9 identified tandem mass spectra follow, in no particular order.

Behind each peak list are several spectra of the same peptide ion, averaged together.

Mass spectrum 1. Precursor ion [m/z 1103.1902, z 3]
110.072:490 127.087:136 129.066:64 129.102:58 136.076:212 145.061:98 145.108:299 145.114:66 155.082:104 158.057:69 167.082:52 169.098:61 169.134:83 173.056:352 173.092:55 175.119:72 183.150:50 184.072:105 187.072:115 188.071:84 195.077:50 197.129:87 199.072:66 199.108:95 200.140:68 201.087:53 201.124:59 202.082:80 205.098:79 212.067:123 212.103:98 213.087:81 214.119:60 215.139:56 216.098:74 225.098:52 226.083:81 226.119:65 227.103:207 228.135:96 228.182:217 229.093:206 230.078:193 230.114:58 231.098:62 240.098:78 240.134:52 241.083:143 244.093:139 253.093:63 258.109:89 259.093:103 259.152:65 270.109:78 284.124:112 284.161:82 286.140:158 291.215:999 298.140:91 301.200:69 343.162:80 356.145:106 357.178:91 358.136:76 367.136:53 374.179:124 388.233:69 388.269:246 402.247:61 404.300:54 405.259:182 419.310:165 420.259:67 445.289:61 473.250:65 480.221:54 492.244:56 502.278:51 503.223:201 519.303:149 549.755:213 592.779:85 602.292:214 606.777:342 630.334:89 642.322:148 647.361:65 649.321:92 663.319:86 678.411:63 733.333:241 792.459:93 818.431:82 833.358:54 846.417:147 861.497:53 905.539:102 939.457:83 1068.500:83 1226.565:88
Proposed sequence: (itraq4)-NDEVMLHDNIIQQDNMYNDTLQNNK(itraq4) (99%)
Mods: an iTRAQ 4-plex tag on the N-terminus and an iTRAQ 4-plex tag on K25 | Calculated mass: 3306.5489 Da | Explained intensity: 40% | Bond coverage: 15 of 24 | Residues whose order the peaks leave open: I11-D19, T20-L21
Fragment annotation: y1 291.215 | y2 405.259 | y3 519.303 | y4 647.361 | y6 861.497 | b1 259.152 | b2 374.179 | b3 503.223 | b4 602.292 | b5 733.333 | b6 846.417 | b7++ 492.244 | b8++ 549.755 | b9++ 606.777 | b10++ 663.319 | y2-NH3 388.233 | y3-NH3 502.278 | y4-NH3 630.334 | a6 818.431 | internal DNI 343.162 | internal QDN 358.136 | internal HDN 367.136 | internal EVML 473.250 | internal LHDN 480.221 | H immonium 110.072 | Y immonium 136.076 | whole tag 145.108

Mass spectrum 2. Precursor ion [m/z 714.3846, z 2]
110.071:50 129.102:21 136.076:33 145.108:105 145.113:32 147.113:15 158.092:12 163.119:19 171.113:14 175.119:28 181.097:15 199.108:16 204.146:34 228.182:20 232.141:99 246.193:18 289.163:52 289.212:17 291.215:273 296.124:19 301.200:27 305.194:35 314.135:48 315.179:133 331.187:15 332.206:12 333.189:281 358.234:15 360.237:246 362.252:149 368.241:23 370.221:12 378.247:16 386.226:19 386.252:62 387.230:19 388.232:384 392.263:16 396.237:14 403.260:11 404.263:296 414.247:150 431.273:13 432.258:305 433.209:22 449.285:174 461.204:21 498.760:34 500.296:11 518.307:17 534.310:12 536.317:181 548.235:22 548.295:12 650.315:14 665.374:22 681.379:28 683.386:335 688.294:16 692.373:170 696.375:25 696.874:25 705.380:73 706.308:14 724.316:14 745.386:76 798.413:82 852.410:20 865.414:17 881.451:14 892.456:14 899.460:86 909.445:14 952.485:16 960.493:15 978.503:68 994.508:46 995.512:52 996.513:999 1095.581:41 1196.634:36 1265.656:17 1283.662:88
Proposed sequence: (itraq4)-STVPTDFSSAK(itraq4) (99%)
Mods: an iTRAQ 4-plex tag on the N-terminus and an iTRAQ 4-plex tag on K11 | Calculated mass: 1426.7547 Da | Explained intensity: 70% | Bond coverage: 10 of 10 | Residues whose order the peaks leave open: none
Fragment annotation: y1 291.215 | y2 362.252 | y3 449.285 | y4 536.317 | y5 683.386 | y6 798.413 | y7 899.460 | y8 996.513 | y8++ 498.760 | y9 1095.581 | y9++ 548.295 | y10 1196.634 | b1 232.141 | b2 333.189 | b3 432.258 | b6 745.386 | b7 892.456 | y3-H2O 431.273 | y4-H2O 518.307 | y5-H2O 665.374 | y7-H2O 881.451 | y8-H2O 978.503 | b2-H2O 315.179 | b3-H2O 414.247 | a1 204.146 | a2 305.194 | a3 404.263 | p-H2O++ 705.380 | internal PT-CO 171.113 | internal PT-H2O 181.097 | internal PT 199.108 | internal PTD-H2O 296.124 | internal PTD 314.135 | internal PTDF 461.204 | internal PTDFS 548.235 | whole tag 145.108

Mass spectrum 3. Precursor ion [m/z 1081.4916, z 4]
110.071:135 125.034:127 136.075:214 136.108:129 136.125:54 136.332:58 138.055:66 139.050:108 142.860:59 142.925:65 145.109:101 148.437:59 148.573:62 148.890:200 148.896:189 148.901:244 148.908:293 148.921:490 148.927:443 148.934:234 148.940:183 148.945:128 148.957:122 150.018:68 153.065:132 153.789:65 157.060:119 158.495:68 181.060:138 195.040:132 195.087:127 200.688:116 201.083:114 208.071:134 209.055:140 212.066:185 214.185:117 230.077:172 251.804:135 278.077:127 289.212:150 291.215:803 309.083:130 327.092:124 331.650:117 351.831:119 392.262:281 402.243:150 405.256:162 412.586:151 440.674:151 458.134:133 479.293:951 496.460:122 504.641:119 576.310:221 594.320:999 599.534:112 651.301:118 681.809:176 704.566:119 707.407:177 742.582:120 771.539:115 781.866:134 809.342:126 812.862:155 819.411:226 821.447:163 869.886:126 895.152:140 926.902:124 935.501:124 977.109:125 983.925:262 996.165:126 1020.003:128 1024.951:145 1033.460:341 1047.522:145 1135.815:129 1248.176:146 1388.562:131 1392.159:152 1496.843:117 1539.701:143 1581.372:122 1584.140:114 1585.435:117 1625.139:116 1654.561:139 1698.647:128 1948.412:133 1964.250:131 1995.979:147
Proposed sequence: (itraq4)-M(ox)VNTNVYEHNNFNDNVMNDNVENTIYENNIDSTK(itraq4) (90%)
Mods: an iTRAQ 4-plex tag on the N-terminus, oxidation on M1 and an iTRAQ 4-plex tag on K34 | Calculated mass: 4321.9372 Da | Explained intensity: 34% | Bond coverage: 11 of 33 | Residues whose order the peaks leave open: M1-V6, Y7-N10, N11-D14, M17-N28
Fragment annotation: y1 291.215 | y2 392.262 | y3 479.293 | y4 594.320 | y5 707.407 | y6 821.447 | b6 819.411 | b10++ 681.809 | b14++ 926.902 | b15++ 983.925 | b16++ 1033.460 | y4-H2O 576.310 | b8-CH4SO 1047.522 | b16-NH3++ 1024.951 | H immonium 110.071 | Y immonium 136.075 | whole tag 145.109

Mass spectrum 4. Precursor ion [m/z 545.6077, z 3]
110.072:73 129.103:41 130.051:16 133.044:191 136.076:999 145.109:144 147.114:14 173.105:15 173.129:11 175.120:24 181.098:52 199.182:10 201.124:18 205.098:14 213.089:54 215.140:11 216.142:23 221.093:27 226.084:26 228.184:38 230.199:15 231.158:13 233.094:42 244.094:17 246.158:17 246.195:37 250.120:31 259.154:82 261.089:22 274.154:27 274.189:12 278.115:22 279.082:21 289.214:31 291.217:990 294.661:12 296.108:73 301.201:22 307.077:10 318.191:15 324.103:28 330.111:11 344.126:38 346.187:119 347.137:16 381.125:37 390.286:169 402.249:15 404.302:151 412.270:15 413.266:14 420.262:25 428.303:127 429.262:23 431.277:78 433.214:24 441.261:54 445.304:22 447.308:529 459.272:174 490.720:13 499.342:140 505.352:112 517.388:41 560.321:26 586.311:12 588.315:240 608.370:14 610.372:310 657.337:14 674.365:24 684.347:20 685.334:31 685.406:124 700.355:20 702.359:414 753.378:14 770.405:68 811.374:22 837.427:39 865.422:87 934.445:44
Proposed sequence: (itraq4)-NSLENYC(cam)YGVK(itraq4) (99%)
Mods: an iTRAQ 4-plex tag on the N-terminus, carbamidomethylation on C7 and an iTRAQ 4-plex tag on K11 | Calculated mass: 1633.8014 Da | Explained intensity: 75% | Bond coverage: 10 of 10 | Residues whose order the peaks leave open: none
Fragment annotation: y1 291.217 | y2 390.286 | y3 447.308 | y4 610.372 | y5 770.405 | b1 259.154 | b2 346.187 | b3 459.272 | b4 588.315 | b5 702.359 | b6 865.422 | y1-NH3 274.189 | y5-NH3 753.378 | b3-H2O 441.261 | b5-H2O 684.347 | b5-NH3 685.334 | a1 231.158 | a2 318.191 | a3 431.277 | a4 560.321 | a5 674.365 | a6 837.427 | internal SL-CO 173.129 | internal SL 201.124 | internal YG 221.093 | internal EN-H2O 226.084 | internal EN 244.094 | internal NY-CO 250.120 | internal NY 278.115 | internal YC(cam)-CO 296.108 | internal YC(cam) 324.103 | internal C(cam)YG 381.125 | C(cam) immonium 133.044 | Y immonium 136.076 | whole tag 145.109

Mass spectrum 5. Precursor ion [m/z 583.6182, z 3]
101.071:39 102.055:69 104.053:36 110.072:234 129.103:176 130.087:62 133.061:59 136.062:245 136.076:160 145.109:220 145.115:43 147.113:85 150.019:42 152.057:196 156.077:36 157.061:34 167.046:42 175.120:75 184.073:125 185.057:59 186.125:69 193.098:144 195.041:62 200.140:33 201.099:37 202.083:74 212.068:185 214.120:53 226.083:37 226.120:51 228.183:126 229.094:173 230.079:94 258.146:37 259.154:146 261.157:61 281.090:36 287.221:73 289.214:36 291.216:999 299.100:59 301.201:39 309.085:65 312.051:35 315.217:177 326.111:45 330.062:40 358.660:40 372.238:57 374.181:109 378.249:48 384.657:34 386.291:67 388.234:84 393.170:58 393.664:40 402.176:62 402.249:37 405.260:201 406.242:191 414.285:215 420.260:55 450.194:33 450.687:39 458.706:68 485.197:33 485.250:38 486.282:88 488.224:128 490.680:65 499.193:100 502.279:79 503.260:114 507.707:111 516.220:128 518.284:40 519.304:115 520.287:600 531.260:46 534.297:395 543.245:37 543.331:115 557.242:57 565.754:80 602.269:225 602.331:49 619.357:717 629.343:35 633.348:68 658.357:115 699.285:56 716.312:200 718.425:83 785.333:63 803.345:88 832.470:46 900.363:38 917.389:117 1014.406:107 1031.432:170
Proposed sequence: (itraq4)-NDNNNSNNVVNDK(itraq4) (99%)
Mods: an iTRAQ 4-plex tag on the N-terminus and an iTRAQ 4-plex tag on K13 | Calculated mass: 1747.8329 Da | Explained intensity: 48% | Bond coverage: 12 of 12 | Residues whose order the peaks leave open: none
Fragment annotation: y1 291.216 | y2 406.242 | y3 520.287 | y4 619.357 | y5 718.425 | y6 832.470 | b1 259.154 | b2 374.181 | b3 488.224 | b4 602.269 | b5 716.312 | b6 803.345 | b7 917.389 | b8 1031.432 | y2-H2O 388.234 | y3-H2O 502.279 | y3-NH3 503.260 | y4-NH3 602.331 | b5-NH3 699.285 | b6-H2O 785.333 | b7-NH3 900.363 | b8-NH3 1014.406 | internal NS-H2O 184.073 | internal NV-CO 186.125 | internal NN-CO 201.099 | internal NS 202.083 | internal NV 214.120 | internal NN 229.094 | internal DN 230.079 | whole tag 145.109

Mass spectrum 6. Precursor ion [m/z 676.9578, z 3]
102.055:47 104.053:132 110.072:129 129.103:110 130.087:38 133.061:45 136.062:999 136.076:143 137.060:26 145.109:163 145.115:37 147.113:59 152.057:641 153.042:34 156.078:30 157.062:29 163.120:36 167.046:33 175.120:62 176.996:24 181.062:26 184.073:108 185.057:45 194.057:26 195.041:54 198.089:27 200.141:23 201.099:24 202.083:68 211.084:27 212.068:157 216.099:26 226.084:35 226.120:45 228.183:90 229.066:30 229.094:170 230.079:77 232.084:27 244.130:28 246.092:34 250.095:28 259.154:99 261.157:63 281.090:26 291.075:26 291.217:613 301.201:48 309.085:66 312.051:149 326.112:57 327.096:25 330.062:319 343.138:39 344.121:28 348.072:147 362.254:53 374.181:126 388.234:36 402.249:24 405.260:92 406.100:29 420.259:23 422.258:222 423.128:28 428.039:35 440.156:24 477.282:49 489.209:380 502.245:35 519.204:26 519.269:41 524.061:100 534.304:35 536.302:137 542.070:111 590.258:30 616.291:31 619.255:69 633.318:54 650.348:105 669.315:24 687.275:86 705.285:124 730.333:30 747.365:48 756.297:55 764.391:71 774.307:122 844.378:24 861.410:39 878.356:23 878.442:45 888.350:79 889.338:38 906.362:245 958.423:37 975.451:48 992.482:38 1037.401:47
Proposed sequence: (itraq4)-NDDESSNMNNNNNMK(itraq4) (99%)
Mods: an iTRAQ 4-plex tag on the N-terminus and an iTRAQ 4-plex tag on K15 | Calculated mass: 2027.8517 Da | Explained intensity: 35% | Bond coverage: 11 of 14 | Residues whose order the peaks leave open: E4-S5, S6-N7
Fragment annotation: y1 291.217 | y2 422.258 | y3 536.302 | y4 650.348 | y5 764.391 | y7 992.482 | b1 259.154 | b2 374.181 | b3 489.209 | b5 705.285 | b7 906.362 | b8 1037.401 | y4-NH3 633.318 | y5-NH3 747.365 | y6-NH3 861.410 | y7-NH3 975.451 | b5-H2O 687.275 | b6-H2O 774.307 | b7-H2O 888.350 | b7-NH3 889.338 | a7 878.356 | internal NNN 343.138 | E immonium 102.055 | M immonium 104.053 | whole tag 145.109

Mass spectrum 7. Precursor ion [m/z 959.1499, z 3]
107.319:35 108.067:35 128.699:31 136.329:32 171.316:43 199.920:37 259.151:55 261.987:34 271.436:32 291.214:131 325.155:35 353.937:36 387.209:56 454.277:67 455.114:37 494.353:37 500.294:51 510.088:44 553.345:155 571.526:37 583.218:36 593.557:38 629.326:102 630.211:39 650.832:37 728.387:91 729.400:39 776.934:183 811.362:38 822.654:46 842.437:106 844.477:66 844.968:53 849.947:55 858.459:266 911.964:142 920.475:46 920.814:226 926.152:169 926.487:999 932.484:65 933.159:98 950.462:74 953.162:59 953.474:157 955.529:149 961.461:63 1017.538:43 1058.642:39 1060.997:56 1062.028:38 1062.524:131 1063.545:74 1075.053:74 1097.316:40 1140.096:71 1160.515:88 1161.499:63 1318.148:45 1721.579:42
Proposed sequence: (itraq4)-NQLEVNLPNNK(itraq4)YPNS(ph)NDVYK(itraq4) (99%)
Mods: an iTRAQ 4-plex tag on the N-terminus, an iTRAQ 4-plex tag on K11, phosphorylation on S15 and an iTRAQ 4-plex tag on K20 | Calculated mass: 2874.4279 Da | Explained intensity: 59% | Bond coverage: 11 of 19 | Residues whose order the peaks leave open: V5-N6, P8-K11, P13-D17
Fragment annotation: y1 291.214 | y2 454.277 | y3 553.345 | y8 1160.515 | b1 259.151 | b2 387.209 | b3 500.294 | b4 629.326 | b6 842.437 | b7 955.529 | b11++ 776.934 | b12++ 858.459 | y8-H3PO4 1062.524 | y13-H3PO4++ 911.964 | y16-H3PO4++ 1075.053 | b12-NH3++ 849.947 | p-H3PO4+++ 926.487 | p-NH3+++ 953.474 | y8-H3PO4 isotope 1063.545 | y8 isotope 1161.499

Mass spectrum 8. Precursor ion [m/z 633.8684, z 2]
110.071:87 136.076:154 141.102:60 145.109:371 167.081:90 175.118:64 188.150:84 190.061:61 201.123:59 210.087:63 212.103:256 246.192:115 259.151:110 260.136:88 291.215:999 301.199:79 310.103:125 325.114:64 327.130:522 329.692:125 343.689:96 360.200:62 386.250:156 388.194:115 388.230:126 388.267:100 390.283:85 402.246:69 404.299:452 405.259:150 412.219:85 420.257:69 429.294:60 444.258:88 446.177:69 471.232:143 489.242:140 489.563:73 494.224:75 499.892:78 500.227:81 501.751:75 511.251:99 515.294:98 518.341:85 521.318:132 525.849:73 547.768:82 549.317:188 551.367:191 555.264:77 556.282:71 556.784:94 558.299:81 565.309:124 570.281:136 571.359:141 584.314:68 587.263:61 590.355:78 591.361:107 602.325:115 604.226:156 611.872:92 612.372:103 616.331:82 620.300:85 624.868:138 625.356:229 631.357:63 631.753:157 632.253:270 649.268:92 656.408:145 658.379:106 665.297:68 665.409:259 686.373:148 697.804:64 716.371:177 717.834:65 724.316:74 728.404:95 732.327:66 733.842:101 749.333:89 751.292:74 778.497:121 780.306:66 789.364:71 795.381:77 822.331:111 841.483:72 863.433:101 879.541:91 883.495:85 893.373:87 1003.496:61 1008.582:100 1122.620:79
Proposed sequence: (itraq4)-NETLNFLK(itraq4) (99%)
Mods: an iTRAQ 4-plex tag on the N-terminus and an iTRAQ 4-plex tag on K8 | Calculated mass: 1265.7223 Da | Explained intensity: 33% | Bond coverage: 7 of 7 | Residues whose order the peaks leave open: none
Fragment annotation: y1 291.215 | y2 404.299 | y3 551.367 | y4 665.409 | y5 778.497 | y6 879.541 | y7 1008.582 | b1 259.151 | b2 388.194 | b3 489.242 | b4 602.325 | b5 716.371 | b6 863.433 | b3-H2O 471.232 | b4-H2O 584.314 | a2 360.200 | p-H2O++ 624.868 | p-NH3++ 625.356 | whole tag 145.109

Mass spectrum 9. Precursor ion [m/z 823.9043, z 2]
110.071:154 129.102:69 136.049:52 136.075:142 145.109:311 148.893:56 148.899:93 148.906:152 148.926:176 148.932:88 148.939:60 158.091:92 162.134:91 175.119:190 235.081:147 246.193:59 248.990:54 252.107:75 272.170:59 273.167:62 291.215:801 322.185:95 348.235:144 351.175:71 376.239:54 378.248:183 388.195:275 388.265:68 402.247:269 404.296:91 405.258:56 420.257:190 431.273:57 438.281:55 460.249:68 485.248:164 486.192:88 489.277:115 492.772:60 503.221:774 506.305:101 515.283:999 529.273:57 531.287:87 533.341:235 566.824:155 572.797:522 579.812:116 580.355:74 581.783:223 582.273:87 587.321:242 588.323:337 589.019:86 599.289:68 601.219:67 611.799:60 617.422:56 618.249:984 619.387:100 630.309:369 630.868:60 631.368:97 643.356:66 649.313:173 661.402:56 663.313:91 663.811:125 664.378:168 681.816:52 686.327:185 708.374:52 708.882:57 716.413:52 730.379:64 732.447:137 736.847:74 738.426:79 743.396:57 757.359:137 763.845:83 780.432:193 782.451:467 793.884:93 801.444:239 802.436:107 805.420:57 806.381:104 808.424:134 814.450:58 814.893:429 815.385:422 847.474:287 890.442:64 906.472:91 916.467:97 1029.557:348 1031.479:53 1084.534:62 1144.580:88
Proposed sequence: (itraq4)-QDDDK(itraq4)ASNYFR (99%)
Mods: an iTRAQ 4-plex tag on the N-terminus and an iTRAQ 4-plex tag on K5 | Calculated mass: 1645.7940 Da | Explained intensity: 47% | Bond coverage: 10 of 10 | Residues whose order the peaks leave open: none
Fragment annotation: y1 175.119 | y2 322.185 | y3 485.248 | y4 599.289 | y5 686.327 | y6 757.359 | y7 1029.557 | y7++ 515.283 | y8 1144.580 | y8++ 572.797 | y9++ 630.309 | b1 273.167 | b2 388.195 | b3 503.221 | b4 618.249 | b5 890.442 | b8++ 581.783 | b9++ 663.313 | b10++ 736.847 | y1-NH3 158.091 | y4-NH3 582.273 | b3-NH3 486.192 | b4-NH3 601.219 | b7-NH3 1031.479 | p-H2O++ 814.893 | p-NH3++ 815.385 | internal K(itraq4)AS 431.273 | Y immonium 136.075 | whole tag 145.109 | b9++ isotope 663.811

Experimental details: The sample originates from Plasmodium falciparum. Fragmentation = HCD.